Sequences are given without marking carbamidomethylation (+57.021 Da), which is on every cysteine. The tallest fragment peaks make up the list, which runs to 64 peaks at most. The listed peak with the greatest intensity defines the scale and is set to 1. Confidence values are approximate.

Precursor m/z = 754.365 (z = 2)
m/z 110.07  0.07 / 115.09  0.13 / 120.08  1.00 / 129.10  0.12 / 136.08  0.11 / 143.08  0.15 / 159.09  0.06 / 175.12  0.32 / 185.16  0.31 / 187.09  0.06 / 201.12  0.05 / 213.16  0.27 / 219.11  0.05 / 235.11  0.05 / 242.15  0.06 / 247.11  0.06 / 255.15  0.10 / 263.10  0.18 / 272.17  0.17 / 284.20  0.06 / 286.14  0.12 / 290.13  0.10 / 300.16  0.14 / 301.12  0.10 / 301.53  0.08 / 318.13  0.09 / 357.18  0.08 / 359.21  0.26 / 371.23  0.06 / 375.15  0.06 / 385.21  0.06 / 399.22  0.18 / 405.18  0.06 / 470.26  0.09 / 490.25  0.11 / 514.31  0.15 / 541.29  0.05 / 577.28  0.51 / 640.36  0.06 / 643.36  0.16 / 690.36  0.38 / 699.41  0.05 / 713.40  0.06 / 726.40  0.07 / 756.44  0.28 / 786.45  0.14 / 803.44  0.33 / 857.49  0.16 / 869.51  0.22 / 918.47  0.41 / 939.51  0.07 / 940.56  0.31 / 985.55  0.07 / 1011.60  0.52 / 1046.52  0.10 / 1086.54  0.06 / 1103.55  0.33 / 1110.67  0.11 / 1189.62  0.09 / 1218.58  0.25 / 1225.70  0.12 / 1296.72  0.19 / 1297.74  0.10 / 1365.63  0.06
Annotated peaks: 115.09 a2, 120.08 imm(F), 143.08 b2, 175.12 y1, 201.12 int LS, 219.11 int AF, 235.11 int FD-CO, 255.15 y2-NH3, 263.10 int FD, 272.17 y2, 301.12 int DGQ, 357.18 int QDL, 359.21 y3, 405.18 b4, 470.26 int QDLL, 490.25 y4, 577.28 y5, 690.36 y6, 803.44 y7, 918.47 y8, 1046.52 y9, 1103.55 y10, 1218.58 y11, 1365.63 y12
Top hit: AAFDGQDLLSMSPR
How sure: 99%
PTMs: none; Matched intensity: 51%; Bonds covered: 12 of 13; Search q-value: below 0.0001
Probable co-eluting peptide: VLADVAAILENPKR (2+, m/z 754.95): 213.16 b2, 284.20 b3, 399.22 b4, 514.31 y4, 640.36 b7, 756.44 y6, 940.56 y8, 1011.60 y9, 1110.67 y10, 1225.70 y11

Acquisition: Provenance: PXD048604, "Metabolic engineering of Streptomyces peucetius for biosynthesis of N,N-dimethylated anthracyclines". The sample originates from Streptomyces peucetius subsp. caesius. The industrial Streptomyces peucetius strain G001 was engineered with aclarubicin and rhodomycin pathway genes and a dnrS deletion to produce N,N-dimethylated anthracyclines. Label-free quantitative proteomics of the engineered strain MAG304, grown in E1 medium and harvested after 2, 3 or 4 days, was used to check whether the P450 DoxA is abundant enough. For digestion, trypsin was used. How were the spectra acquired? On Q Exactive HF, using HCD.